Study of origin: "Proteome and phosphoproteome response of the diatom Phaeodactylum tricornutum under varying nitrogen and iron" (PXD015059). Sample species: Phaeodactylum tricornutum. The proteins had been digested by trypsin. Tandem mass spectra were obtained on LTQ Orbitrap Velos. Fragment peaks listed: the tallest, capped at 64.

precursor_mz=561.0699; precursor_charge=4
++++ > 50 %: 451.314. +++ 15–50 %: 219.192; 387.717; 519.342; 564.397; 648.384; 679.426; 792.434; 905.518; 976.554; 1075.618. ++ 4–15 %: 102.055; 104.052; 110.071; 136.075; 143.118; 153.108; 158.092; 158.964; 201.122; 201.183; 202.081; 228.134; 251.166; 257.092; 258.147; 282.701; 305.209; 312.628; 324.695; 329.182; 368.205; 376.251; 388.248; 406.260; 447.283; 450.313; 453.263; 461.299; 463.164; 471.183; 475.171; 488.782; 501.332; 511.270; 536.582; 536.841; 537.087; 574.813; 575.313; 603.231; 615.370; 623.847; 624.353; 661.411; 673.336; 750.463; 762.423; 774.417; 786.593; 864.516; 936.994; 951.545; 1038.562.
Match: [iTRAQ8plex]-TLESGLAVQSSNADLK[iTRAQ8plex] 0.99
Elemental formula: C82[13C]14H165N25[15N]2O33 | Calculated monoisotopic mass: 2240.2473 Da | Intensity explained: 63% | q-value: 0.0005 | Observed mass: 2240.250 Da | Residues whose order the peaks leave open: S4-G5
Matched peaks: 451.31 -> y1, 564.40 -> y2, 282.70 -> y2(2+), 679.43 -> y3, 750.46 -> y4, 864.52 -> y5, 951.55 -> y6, 1038.56 -> y7, 406.26 -> b1, 519.34 -> b2, 648.38 -> b3, 792.43 -> b5, 905.52 -> b6, 976.55 -> b7, 1075.62 -> b8, 661.41 -> y3-18, 511.27 -> y7-17(2+), 574.81 -> y8-18(2+), 624.35 -> y9-18(2+), 501.33 -> b2-18, 774.42 -> b5-18, 202.08 -> int SN, 228.13 -> int VQ, 329.18 -> int SGLA, 102.06 -> Imm-E, 305.21 -> tag ion, 575.31 -> y8-18(2+) M+1